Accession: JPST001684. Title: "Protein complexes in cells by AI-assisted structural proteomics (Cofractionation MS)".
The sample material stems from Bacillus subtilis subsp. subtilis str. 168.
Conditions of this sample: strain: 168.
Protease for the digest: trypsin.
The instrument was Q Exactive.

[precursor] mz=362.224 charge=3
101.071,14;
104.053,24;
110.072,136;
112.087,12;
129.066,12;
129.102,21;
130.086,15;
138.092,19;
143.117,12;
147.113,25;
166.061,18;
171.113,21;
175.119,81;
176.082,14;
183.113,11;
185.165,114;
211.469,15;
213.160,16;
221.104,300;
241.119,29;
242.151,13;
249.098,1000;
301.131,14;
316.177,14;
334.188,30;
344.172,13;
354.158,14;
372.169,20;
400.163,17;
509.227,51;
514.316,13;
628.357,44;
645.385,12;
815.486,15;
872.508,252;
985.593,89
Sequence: VLGAVNTVRR
Assignment confidence: 0.50
Other possibilities: VIGAVNTVRR, 0.50
These differ only by I and L, which have the same mass.
Ions assigned (first sequence): y1 = 175.12 | y5 = 645.39 | y7 = 815.49 | y8 = 872.51 | y9 = 985.59 | b2 = 213.16 | y4-NH3 = 514.32 | y5-NH3 = 628.36 | a2 = 185.17 | int LGA = 242.15 | Imm-R-NH3 = 112.09